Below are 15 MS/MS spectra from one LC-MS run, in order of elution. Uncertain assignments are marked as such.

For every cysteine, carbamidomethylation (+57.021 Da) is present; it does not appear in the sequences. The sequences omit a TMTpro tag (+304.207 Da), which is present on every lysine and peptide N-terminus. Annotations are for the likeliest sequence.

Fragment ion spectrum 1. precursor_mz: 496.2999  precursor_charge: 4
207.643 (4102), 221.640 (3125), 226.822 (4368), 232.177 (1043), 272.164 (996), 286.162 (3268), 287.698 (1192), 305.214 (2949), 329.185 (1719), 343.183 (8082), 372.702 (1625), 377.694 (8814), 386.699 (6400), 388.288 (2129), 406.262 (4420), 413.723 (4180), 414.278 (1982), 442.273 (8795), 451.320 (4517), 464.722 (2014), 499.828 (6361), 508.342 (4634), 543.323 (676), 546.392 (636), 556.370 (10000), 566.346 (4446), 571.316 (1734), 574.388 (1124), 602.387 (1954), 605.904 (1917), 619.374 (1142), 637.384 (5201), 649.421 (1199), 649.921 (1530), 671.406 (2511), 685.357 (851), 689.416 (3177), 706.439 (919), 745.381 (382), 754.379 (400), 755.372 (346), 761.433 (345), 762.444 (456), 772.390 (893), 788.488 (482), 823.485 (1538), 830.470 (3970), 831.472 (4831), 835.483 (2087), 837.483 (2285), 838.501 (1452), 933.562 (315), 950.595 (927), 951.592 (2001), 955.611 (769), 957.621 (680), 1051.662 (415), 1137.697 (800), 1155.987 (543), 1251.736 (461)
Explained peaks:
ion	m/z
b1^2	221.64
b2^2	286.16
whole tag	305.21
b3^2	343.18
b4-H2O^2	377.69
b4^2	386.70
a1	414.28
b1	442.27
y1	451.32
y3^2	499.83
a2	543.32
internal LK	546.39
y4^2	556.37
y2	566.35
b2	571.32
y5^2	605.90
y6^2	649.42
y6^2+i	649.92
b3	685.36
y7^2	706.44
b4-H2O	754.38
b4-NH3	755.37
y8-NH3^2	762.44
b4	772.39
Peptide: HENSVLKDK - very high, 99%
Explained intensity: 53%; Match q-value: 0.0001

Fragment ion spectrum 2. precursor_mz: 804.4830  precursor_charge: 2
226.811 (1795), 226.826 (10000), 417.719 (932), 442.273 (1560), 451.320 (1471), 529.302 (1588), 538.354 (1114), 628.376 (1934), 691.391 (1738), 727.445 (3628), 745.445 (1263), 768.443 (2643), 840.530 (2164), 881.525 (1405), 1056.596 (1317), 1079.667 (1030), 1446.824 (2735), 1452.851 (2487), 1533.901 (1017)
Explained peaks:
ion	m/z
b1	442.27
y1	451.32
b2	529.30
b3	628.38
b4	727.45
y4	768.44
b5	840.53
y5	881.53
b7	1056.60
y7	1079.67
Peptide: HSVVISETK - very high, 99%
Explained intensity: 45%; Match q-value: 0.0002; Protein: Glucose-6-phosphate isomerase (pgi, Q6MPU9); Organism: Bdellovibrio bacteriovorus

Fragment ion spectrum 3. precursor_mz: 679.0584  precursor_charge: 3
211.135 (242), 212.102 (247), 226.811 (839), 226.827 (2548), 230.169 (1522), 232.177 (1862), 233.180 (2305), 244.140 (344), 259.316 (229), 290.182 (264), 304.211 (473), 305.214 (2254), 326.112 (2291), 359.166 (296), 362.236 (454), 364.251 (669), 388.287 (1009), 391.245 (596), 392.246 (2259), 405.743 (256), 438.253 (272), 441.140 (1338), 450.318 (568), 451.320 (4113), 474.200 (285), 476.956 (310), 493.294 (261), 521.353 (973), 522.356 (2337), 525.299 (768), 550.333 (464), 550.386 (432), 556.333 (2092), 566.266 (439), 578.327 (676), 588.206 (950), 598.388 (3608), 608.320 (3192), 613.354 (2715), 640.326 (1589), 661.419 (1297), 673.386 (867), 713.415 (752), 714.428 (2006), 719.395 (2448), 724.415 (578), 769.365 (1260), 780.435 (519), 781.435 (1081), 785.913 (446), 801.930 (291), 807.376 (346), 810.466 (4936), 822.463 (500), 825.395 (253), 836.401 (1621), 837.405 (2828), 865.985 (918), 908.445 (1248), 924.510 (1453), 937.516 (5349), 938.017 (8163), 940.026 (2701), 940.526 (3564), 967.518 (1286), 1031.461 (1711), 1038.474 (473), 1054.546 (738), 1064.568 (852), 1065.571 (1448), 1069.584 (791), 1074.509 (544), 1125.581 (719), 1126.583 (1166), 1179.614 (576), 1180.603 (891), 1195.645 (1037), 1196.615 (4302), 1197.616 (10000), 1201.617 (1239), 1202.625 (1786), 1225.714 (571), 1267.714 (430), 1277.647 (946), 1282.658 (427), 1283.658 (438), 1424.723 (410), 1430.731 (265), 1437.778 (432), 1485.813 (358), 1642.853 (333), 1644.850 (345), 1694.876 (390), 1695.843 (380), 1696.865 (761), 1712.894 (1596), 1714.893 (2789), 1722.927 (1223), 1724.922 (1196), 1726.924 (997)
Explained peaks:
ion	m/z
whole tag	305.21
a1	364.25
b1	392.25
y1	451.32
internal NPDF	474.20
b2	493.29
b5^2	556.33
y2	598.39
b3	608.32
b6^2	613.35
precursor-NH3^3	673.39
y3	713.42
y7^2	714.43
b8^2	719.40
y4	810.47
y9^2	822.46
y5	924.51
b8	1437.78
Peptide: STDAKNPDFK - very high, 99%
Explained intensity: 25%; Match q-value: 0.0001; Protein: Uncharacterized protein (Bd2738, Q6MJN4); Organism: Bdellovibrio bacteriovorus
Apparently also in the isolation window: SWGSDAK (2+, m/z 679.88): y2 522.36, b2 578.33, y4 724.42, y5 781.44, b5 837.41, b6 908.45, y6 967.52

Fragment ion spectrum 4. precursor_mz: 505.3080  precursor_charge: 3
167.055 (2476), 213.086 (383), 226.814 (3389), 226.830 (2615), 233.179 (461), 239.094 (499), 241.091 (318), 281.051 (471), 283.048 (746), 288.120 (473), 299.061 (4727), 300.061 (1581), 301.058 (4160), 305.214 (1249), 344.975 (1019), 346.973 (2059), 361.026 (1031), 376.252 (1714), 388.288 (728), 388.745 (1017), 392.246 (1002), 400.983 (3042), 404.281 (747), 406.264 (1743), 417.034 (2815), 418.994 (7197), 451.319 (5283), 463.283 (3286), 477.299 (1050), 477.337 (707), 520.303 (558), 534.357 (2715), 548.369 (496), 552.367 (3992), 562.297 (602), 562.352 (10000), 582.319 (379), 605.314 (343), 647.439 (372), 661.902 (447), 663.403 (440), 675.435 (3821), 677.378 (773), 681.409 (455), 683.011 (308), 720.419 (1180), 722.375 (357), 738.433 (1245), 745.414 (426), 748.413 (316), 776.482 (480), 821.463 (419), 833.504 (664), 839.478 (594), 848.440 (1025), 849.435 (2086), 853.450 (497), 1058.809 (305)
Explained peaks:
ion	m/z
internal TGE	288.12
whole tag	305.21
b1	406.26
y1	451.32
b2	463.28
a3	534.36
y2	552.37
b3	562.35
a4	647.44
y3-H2O	663.40
b4	675.44
y3	681.41
y4-H2O	720.42
y4	738.43
b5	776.48
y5-H2O	821.46
b6	833.50
y5	839.48
Peptide: TGVITGETK - very high, 99%
Explained intensity: 41%; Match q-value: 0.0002; Protein: Putative cell surface protein (Bd2400, Q6MKJ0); Organism: Bdellovibrio bacteriovorus

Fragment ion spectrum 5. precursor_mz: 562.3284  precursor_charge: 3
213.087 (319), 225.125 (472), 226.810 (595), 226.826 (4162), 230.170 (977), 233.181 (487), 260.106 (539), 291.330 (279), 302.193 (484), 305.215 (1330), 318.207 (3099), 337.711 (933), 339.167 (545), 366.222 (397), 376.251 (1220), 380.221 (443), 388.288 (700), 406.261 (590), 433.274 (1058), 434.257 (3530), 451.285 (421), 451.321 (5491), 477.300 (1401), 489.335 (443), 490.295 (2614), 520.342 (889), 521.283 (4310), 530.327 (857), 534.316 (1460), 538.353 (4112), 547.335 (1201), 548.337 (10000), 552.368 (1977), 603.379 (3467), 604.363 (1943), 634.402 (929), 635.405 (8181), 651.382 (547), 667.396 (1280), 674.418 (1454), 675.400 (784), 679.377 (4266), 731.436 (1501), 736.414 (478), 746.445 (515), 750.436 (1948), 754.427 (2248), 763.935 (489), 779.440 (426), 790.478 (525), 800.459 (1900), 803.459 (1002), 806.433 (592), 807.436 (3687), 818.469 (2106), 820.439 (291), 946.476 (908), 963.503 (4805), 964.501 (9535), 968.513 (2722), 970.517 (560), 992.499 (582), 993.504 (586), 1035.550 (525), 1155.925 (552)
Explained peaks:
ion	m/z
whole tag	305.22
b1	433.27
y5^2	434.26
y1	451.32
b2	490.30
y2	552.37
b3	603.38
y3	667.40
b4	674.42
b5	731.44
y4-H2O	736.41
y4	754.43
a6	790.48
b6-H2O	800.46
b6	818.47
Peptide: QGLAGSLSDTK - very high, 99%
Explained intensity: 26%; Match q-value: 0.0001; Protein: Uncharacterized protein (Bd3850, Q6MGS2); Organism: Bdellovibrio bacteriovorus

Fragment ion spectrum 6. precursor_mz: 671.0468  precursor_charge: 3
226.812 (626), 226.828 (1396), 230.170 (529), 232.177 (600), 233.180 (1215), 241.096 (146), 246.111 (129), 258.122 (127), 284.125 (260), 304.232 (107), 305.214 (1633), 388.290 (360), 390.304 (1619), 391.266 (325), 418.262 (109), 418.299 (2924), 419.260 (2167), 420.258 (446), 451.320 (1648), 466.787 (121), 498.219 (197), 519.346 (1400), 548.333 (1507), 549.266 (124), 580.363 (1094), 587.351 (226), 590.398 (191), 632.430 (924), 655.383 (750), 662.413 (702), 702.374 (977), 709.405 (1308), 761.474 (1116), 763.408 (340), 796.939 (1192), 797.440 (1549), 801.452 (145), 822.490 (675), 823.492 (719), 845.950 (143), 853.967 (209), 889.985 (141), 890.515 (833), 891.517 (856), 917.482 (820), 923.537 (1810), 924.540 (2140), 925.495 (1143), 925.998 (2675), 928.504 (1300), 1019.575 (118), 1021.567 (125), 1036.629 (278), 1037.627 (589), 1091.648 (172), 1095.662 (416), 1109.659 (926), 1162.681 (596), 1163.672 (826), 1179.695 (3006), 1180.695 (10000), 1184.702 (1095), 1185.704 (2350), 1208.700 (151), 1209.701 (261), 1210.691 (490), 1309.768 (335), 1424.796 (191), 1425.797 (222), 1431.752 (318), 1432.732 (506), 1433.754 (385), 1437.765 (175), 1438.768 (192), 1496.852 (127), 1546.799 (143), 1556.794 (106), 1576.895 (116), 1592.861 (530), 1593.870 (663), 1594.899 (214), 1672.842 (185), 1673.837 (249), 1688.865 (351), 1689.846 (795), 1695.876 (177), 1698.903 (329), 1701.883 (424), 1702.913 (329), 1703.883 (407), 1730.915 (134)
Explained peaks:
ion	m/z
whole tag	305.21
a1	391.27
b1	419.26
y6^2	548.33
b3	587.35
y2-NH3	590.40
y8^2	655.38
b4	702.37
y11^2	796.94
y11^2+i	797.44
b5	801.45
y6	1095.66
y7	1210.69
y8	1309.77
y9	1424.80
y9+i	1425.80
y11	1592.86
y11+i	1593.87
Peptide: NPADVDFNNLKR - high, 90%
Explained intensity: 19%; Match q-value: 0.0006; Protein: ABC transporter ATP-binding protein (ssuB, Q6MJM5); Organism: Bdellovibrio bacteriovorus

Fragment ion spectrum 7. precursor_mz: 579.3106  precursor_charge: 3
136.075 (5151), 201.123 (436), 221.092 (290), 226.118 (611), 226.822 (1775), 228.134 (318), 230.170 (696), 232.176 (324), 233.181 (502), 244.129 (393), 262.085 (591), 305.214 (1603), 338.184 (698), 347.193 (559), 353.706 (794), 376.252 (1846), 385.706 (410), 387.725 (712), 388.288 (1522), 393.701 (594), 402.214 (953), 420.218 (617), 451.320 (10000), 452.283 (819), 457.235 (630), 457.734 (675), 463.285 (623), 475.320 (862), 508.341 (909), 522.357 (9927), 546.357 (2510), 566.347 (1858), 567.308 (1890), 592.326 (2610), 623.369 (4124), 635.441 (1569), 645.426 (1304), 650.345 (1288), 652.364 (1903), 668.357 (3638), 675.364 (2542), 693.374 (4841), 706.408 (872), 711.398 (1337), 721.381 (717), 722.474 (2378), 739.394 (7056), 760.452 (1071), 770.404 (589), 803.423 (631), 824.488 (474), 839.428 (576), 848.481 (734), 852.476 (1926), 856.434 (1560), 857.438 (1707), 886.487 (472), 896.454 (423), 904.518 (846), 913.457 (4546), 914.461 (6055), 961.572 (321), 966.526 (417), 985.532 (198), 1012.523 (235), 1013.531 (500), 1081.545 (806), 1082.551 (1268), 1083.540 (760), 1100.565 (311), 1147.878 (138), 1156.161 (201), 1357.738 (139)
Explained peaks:
ion	m/z
whole tag	305.21
y4-CH4SO^2	353.71
y4^2	385.71
y1	451.32
b1	452.28
y2	566.35
b2	567.31
y3	623.37
b3-H2O	650.35
b3	668.36
y4-CH4SO	706.41
a4	711.40
b4-H2O	721.38
b4	739.39
y4	770.40
a5	824.49
b5	852.48
b6	966.53
Peptide: FDTALNM[Oxidation]GDK - very high, 99%
Explained intensity: 35%; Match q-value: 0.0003; Protein: Glutamine synthetase (glnA, Q6MR33); Organism: Bdellovibrio bacteriovorus

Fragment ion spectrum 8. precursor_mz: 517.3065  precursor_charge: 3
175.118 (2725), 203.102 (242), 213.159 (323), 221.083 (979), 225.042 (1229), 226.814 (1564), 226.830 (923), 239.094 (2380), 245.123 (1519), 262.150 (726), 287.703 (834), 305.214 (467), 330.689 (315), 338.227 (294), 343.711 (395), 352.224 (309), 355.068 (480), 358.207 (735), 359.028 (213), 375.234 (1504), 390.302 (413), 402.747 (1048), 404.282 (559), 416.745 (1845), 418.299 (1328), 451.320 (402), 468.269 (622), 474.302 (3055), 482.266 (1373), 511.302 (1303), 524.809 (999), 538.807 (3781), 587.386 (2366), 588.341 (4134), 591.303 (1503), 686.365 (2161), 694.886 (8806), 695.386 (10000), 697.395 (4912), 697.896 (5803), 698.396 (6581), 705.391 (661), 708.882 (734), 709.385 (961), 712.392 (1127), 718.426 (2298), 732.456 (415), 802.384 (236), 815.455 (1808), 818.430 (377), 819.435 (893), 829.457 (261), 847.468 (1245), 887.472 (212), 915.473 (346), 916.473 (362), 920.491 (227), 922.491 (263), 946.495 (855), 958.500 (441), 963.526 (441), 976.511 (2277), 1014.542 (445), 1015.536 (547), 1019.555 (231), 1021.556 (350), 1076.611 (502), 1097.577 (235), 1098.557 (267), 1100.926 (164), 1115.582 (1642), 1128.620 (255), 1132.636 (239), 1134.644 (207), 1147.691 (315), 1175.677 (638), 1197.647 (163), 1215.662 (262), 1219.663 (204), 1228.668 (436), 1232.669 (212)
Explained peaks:
ion	m/z
y1	175.12
y2-NH3	245.12
y2	262.15
b2^2	287.70
whole tag	305.21
b3-NH3^2	343.71
b3^2	352.22
y3-NH3	358.21
y3	375.23
a1	390.30
b4^2	416.75
b1	418.30
y4	474.30
b5^2	482.27
precursor-H2O^3	511.30
b6^2	538.81
y5	587.39
b7^2	588.34
y6	718.43
b4-NH3	815.46
y7-H2O	829.46
y7	847.47
b5-NH3	946.50
y8-H2O	958.50
b5	963.53
y8	976.51
b6	1076.61
y9-NH3	1115.58
b7	1175.68
Peptide: IREEMIVISR - very high, 99%
Explained intensity: 39%; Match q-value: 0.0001; Protein: Photosynthetic reaction center cytochrome c subunit (B9G79_12975, A0A1Z3NAB3); Organism: Bdellovibrio bacteriovorus

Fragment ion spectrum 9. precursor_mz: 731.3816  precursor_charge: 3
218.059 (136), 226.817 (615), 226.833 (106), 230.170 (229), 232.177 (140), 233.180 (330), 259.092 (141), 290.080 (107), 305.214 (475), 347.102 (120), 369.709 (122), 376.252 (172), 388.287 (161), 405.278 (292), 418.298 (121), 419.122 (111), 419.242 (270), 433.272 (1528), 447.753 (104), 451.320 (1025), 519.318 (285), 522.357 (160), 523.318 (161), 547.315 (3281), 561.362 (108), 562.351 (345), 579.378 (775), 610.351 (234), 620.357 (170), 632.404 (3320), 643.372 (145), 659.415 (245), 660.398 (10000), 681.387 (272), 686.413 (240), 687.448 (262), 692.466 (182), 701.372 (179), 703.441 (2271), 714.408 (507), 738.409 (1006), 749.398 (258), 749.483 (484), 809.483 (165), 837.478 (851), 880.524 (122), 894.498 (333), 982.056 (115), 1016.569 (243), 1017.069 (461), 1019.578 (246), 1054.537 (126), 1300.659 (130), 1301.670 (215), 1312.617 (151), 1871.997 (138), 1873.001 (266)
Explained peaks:
ion	m/z
whole tag	305.21
b1	376.25
y1	451.32
b2	523.32
y2-NH3	562.35
y2	579.38
b3	610.35
b4	681.39
y3	692.47
b5	738.41
y4	749.48
a6	809.48
b6	837.48
y5	880.52
b7	894.50
b8	1054.54
b10	1312.62
Peptide: AFSAGVGCEEMGIQK - very high, 99%
Explained intensity: 20%; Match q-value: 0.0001; Protein: Dihydrolipoyl dehydrogenase (lpdA, Q6MJP0); Organism: Bdellovibrio bacteriovorus

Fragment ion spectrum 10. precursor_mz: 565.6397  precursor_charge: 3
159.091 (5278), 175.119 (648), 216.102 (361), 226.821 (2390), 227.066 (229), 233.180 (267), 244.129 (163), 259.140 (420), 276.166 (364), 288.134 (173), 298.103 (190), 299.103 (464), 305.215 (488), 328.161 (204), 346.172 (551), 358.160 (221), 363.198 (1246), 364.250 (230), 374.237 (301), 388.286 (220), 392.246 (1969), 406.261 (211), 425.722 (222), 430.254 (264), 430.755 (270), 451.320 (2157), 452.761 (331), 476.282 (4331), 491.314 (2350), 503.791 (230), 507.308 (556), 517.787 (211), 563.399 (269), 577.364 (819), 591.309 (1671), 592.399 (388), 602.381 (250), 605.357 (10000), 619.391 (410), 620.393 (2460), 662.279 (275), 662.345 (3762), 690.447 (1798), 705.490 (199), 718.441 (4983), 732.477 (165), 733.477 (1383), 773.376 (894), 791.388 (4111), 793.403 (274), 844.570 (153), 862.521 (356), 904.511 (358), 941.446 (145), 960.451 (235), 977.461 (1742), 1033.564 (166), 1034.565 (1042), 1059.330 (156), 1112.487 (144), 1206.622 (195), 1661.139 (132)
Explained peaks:
ion	m/z
imm W	159.09
y1	175.12
y2-NH3	259.14
y2	276.17
whole tag	305.22
y3-NH3	346.17
y3	363.20
a1	364.25
b1	392.25
y4	476.28
b2	491.31
a3	577.36
y5	591.31
b3	605.36
y6	662.35
a4	690.45
b4	718.44
y7-H2O	773.38
y7	791.39
b5	904.51
y8	977.46
b6	1033.56
Peptide: SVNIWEADLSTR - very high, 99%
Explained intensity: 73%; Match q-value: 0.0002; Protein: Probable short-chain dehydrogenase (Bd3130, Q6MIM4); Organism: Bdellovibrio bacteriovorus

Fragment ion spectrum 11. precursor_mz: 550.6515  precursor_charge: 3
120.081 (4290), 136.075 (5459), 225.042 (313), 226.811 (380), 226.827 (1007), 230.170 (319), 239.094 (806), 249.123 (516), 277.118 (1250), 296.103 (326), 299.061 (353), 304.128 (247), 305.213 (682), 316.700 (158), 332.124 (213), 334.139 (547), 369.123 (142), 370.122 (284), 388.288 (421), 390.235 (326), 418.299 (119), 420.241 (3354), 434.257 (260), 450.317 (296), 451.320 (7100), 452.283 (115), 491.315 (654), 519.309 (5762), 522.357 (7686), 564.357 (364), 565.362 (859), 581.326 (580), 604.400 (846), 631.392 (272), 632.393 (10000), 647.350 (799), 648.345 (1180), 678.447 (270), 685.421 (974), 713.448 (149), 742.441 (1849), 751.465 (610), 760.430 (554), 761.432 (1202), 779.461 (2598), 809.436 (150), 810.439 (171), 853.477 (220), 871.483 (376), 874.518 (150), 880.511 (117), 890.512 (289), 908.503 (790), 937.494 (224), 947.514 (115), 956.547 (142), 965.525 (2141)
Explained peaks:
ion	m/z
imm F	120.08
imm Y	136.08
whole tag	305.21
b1	434.26
y1	451.32
b2	581.33
y3	713.45
b4	809.44
b5	937.49
Peptide: EFLDQYVK - very high, 98%
Explained intensity: 26%; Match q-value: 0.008; Protein: ABC-type daunorubicin resistance ATP-binding protein (drrA, Q6MHF8); Organism: Bdellovibrio bacteriovorus

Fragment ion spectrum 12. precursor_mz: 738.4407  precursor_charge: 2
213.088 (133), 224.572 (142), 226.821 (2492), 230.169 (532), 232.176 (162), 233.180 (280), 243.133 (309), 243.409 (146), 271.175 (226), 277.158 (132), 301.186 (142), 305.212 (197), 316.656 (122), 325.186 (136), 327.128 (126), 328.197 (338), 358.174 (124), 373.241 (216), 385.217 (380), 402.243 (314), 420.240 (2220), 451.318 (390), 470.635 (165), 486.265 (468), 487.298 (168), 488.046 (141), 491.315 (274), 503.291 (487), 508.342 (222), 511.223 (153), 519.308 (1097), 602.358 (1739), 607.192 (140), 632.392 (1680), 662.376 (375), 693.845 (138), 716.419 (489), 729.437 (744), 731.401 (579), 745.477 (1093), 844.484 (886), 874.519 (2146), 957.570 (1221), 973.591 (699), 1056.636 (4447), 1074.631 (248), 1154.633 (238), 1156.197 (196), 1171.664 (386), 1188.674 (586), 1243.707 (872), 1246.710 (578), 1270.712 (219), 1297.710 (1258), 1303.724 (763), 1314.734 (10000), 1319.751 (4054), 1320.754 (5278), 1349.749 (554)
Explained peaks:
ion	m/z
internal LE	243.13
y2-NH3	271.18
whole tag	305.21
y3-NH3	328.20
y4-NH3	385.22
y4	402.24
b1	420.24
y5-NH3	486.27
a2	491.32
y5	503.29
b2	519.31
y6	602.36
b3	632.39
precursor-H2O^2	729.44
y7	731.40
b4	745.48
y8	844.48
b5	874.52
y9	957.57
b6	973.59
y10	1056.64
b7	1074.63
b9	1188.67
Peptide: DVILEVTGGIR - very high, 99%
Explained intensity: 41%; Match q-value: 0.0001

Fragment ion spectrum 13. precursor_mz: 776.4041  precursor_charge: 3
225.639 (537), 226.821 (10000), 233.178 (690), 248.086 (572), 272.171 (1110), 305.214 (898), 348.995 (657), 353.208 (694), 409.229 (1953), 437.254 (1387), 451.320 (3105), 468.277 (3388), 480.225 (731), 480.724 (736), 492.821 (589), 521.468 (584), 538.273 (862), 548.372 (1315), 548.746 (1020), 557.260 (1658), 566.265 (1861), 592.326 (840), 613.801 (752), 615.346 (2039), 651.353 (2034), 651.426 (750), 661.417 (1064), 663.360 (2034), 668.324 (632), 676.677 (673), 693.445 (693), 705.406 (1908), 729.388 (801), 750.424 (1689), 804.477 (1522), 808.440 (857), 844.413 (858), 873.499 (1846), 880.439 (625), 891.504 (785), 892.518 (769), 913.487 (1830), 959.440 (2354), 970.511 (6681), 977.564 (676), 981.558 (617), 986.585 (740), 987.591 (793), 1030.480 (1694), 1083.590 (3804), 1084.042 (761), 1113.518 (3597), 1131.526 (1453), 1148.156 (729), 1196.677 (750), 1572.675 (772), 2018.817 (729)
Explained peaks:
ion	m/z
y2	272.17
whole tag	305.21
y3	409.23
b1	468.28
y4	538.27
b2	615.35
y5	651.35
b3	729.39
y6	750.42
b4	844.41
y7	913.49
b5	959.44
y8	970.51
b6	1030.48
y9	1083.59
b7-H2O	1113.52
b7	1131.53
y10	1196.68
Peptide: YFNDDATILGYVIEHPR - very high, 99%
Explained intensity: 44%; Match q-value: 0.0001; Protein: Predicted phosphohydrolase (Bd3662, Q6MH91); Organism: Bdellovibrio bacteriovorus

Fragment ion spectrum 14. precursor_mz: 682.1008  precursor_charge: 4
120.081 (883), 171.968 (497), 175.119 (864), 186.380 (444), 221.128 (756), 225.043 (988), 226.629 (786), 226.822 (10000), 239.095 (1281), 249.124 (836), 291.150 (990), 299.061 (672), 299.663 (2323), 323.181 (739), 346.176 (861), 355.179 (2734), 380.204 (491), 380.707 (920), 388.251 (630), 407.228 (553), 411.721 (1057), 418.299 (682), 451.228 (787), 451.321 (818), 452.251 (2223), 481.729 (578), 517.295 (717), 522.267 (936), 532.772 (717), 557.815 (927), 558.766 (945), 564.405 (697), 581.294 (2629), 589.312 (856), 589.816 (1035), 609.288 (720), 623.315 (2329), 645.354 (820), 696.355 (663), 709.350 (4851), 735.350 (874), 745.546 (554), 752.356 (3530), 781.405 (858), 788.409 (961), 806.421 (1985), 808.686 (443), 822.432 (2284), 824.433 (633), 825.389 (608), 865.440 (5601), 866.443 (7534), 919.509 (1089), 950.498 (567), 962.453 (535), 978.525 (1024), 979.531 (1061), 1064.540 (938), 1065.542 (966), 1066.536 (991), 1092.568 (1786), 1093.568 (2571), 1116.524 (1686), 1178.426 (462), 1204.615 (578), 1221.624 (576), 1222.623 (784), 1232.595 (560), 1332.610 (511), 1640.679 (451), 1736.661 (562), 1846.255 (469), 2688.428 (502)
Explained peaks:
ion	m/z
imm F	120.08
y1	175.12
b1	418.30
y8^2	481.73
y10^2	558.77
y11^2	609.29
y6	696.36
b5-H2O	788.41
b5	806.42
y7	825.39
b6	919.51
y8	962.45
y10	1116.52
y12	1332.61
Peptide: IEDGSLITFLDTPGHEAFTAMR - low, 60%; LEDGSLITFLDTPGHEAFTAMR - very low, 30%

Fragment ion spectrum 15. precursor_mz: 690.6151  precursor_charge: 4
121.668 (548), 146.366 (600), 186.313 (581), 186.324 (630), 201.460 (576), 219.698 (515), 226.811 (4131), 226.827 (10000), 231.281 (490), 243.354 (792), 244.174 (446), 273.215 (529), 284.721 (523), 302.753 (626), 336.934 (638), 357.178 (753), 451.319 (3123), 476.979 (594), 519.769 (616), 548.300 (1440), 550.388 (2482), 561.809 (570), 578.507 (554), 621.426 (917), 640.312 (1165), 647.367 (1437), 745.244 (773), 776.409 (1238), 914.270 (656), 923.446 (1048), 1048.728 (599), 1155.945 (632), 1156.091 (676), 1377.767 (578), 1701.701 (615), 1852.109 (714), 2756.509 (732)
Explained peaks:
ion	m/z
internal LQD	357.18
y1	451.32
b3	548.30
y2	550.39
y3	621.43
b4	647.37
b5	776.41
b6	923.45
Peptide: AGDVEM[Oxidation]LQDMILSATNEAVK - high, 90%
Explained intensity: 29%; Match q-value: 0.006; Protein: Nucleoid-associated protein Bd3732 (Bd3732, Q6MH31); Organism: Bdellovibrio bacteriovorus

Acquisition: The biological material was derived from Bdellovibrio bacteriovorus HD100. Sample conditions: strain: HD100 and K-12 MG1655; material: cell pellet; genotype: wild type; medium: Ca/HEPES buffer. Proteins were digested with trypsin. Measured on Orbitrap Fusion Lumos.